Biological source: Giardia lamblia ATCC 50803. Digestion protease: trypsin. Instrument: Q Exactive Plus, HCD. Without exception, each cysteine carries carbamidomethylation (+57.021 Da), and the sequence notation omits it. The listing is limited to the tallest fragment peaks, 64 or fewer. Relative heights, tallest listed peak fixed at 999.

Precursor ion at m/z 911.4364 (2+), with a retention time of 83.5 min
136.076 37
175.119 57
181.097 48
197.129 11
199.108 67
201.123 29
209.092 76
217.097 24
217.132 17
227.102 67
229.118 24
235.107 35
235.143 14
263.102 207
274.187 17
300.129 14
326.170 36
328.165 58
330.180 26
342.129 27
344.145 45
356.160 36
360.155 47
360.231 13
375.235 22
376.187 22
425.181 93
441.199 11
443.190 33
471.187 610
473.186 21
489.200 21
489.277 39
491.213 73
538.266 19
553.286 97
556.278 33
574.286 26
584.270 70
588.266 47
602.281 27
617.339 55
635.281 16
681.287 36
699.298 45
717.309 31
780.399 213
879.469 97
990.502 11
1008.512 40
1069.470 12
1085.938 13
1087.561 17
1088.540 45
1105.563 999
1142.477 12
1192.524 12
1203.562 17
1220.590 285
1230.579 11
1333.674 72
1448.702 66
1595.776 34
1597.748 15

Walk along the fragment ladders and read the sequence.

Taking the precursor at m/z 911.4364 with its charge of 2+, we get a neutral mass of 1820.858 Da.

The y ladder begins at 19.018 (water plus a proton) and is read from the C-terminus:
y1 175.119: +156.101 = R
y2 274.187: +99.068 = V
y3 375.235: +101.048 = T
y4 489.277: +114.042 = N
y5 617.339: +128.062 = Q
y6 780.399: +163.060 = Y
y7 879.469: +99.070 = V
y8 1008.512: +129.043 = E
y9 1105.563: +97.051 = P
y10 1220.590: +115.027 = D
y11 1333.674: +113.084 = L/I
y12 1448.702: +115.028 = D
y13 1595.776: +147.074 = F
Final y -> MH+: 226.09 = a gap consistent with E + P

b ladder, read from the N-terminal end, beginning with a proton (1.007):
b2 227.102: +226.095 = a gap consistent with E + P
b4 489.200: +262.098 = a gap consistent with D + F, or M + M
b5 602.281: +113.081 = L/I
b6 717.309: +115.028 = D

Sequence with mass gaps: [226.095 Da]FDLDPEVYQNTVR. I and L are not distinguished.

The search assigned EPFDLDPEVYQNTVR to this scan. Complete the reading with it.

The gap of 226.095 is EP, calculated 226.095.
The peptide's calculated mass is 1820.858 Da.

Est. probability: 0.99
Labelled peaks: 136.076 immonium Y, 175.119 y1+, 199.108 a2+, 201.123 internal TV, 209.092 b2-H2O+, 227.102 b2+, 229.118 internal DL, 235.107 internal FD-CO, 263.102 internal FD, 274.187 y2+, 326.170 internal LDP, 342.129 internal DPE, 344.145 internal DLD, 356.160 b3-H2O+, 360.155 internal PFD, 375.235 y3+, 376.187 internal FDL, 441.199 internal DLDP, 471.187 b4-H2O+, 489.200 b4+, 489.277 y4+, 491.213 internal FDLD, 553.286 y9++, 574.286 a5+, 584.270 b5-H2O+, 588.266 internal PFDLD, 602.281 b5+, 617.339 y5+, 699.298 b6-H2O+, 717.309 b6+, 780.399 y6+, 879.469 y7+, 990.502 y8-H2O+, 1008.512 y8+, 1087.561 y9-H2O+, 1088.540 y9-NH3+, 1105.563 y9+, 1203.562 y10-NH3+, 1220.590 y10+, 1333.674 y11+, 1448.702 y12+, 1595.776 y13+